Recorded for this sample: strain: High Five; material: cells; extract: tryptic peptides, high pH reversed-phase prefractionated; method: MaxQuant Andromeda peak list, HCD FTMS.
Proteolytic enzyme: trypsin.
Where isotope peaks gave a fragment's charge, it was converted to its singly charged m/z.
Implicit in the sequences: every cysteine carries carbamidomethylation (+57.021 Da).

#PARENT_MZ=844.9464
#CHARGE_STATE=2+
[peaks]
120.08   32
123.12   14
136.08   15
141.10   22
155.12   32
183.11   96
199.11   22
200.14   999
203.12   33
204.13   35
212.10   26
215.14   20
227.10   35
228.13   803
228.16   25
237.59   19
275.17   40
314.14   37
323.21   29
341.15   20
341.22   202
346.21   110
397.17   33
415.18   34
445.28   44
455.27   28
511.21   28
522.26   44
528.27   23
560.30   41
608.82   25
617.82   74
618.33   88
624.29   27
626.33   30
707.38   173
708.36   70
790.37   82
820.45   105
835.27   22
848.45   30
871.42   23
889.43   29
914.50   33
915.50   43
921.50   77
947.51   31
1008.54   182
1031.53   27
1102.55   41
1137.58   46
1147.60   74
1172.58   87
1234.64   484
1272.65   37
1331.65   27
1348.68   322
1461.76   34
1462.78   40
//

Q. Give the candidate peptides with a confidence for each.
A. NIINPESTIFDVAAGK
Assignment confidence: 99%
Alternatives: none in contention

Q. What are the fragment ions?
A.
204.13  y2
275.17  y3
346.21  y4
445.28  y5
560.30  y6
707.38  y7
820.45  y8
921.50  y9
1008.54  y10
1137.58  y11
1234.64  y12
617.82  y12^2
1348.68  y13
1461.76  y14
228.13  b2
341.22  b3
455.27  b4
608.82  y12-H2O^2
1331.65  y13-NH3
323.21  b3-H2O
200.14  a2
199.11  internal-PE-CO
212.10  internal-NP
215.14  internal-TI
227.10  internal-PE
314.14  internal-PES
341.15  internal-NPE
415.18  internal-PEST
528.27  internal-PESTI
120.08  imm F
1462.78  y14 isotope

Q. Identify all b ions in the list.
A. b2, b3 and b4.

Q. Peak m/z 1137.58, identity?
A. You are looking at y11 at m/z 1137.58, which corresponds to the last 11 residues (ESTIFDVAAGK), charge 1+.

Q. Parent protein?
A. Uncharacterized protein LOC113494126 isoform X1 (LOC113494126, A0A7E5VIJ3, Trichoplusia ni), residues 3194 to 3209.